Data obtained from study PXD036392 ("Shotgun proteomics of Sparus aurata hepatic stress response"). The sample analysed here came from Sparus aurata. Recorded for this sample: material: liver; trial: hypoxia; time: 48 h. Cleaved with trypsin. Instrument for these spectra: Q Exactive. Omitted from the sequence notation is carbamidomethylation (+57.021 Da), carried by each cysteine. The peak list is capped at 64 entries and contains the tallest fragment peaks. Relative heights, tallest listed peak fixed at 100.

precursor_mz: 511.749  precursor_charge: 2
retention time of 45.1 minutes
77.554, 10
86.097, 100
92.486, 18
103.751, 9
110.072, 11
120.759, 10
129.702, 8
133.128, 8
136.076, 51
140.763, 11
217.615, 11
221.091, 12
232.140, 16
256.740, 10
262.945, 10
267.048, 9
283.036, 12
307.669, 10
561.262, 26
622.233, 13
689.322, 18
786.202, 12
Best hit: YGIQDVDGR (99%)
Modifications: none; Monoisotopic mass: 1021.4829 Da; Share of listed intensity explained: 56%; Bonds covered: 4 of 8; Protein match: Dehydrogenase/reductase (SDR family) member 1 (DHRS1, A0A671XF69); Residues: 259-267; Species: Sparus aurata
Assigned peaks: 232.140 -> y2; 561.262 -> y5; 689.322 -> y6; 221.091 -> b2; 86.097 -> imm(L/I); 136.076 -> imm(Y)